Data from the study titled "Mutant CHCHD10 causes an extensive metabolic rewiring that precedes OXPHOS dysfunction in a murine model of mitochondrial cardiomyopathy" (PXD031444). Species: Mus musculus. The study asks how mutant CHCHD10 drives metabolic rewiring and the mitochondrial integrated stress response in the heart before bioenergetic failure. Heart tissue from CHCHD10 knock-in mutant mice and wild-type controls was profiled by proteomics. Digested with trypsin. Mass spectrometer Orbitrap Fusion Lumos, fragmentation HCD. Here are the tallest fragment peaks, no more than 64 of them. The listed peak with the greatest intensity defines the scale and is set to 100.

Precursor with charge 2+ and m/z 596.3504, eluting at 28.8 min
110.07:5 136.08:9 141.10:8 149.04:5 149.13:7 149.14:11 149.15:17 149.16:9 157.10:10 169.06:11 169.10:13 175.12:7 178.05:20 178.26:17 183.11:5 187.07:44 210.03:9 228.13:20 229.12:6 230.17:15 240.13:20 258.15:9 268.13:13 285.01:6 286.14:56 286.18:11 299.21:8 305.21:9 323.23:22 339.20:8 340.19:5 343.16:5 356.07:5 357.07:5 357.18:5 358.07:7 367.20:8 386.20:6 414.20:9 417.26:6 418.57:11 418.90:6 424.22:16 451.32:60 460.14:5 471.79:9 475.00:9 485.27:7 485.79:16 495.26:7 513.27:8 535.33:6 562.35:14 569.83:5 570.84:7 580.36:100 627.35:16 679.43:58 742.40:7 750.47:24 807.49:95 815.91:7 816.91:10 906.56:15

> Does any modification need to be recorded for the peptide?
Yes, list a TMTpro tag on K9.

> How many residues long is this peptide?
The peptide has 9 residues.

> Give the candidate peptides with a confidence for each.
  EGVVGAVEK(+304.21) [high]

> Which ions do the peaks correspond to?
- internal GV, 157.10
- b(2)-H2O, 169.06
- b(2), 187.07
- internal VGA, 228.13
- internal VE, 229.12
- a(3), 258.15
- b(3)-H2O, 268.13
- b(3), 286.14
- cleaved tag, 305.21
- internal GAVE, 357.18
- b(4)-H2O, 367.20
- b(5)-H2O, 424.22
- y(1), 451.32
- a(6), 485.27
- b(6), 513.27
- y(2)-H2O, 562.35
- y(2), 580.36
- y(3), 679.43
- y(4), 750.47
- y(5), 807.49
- y(6), 906.56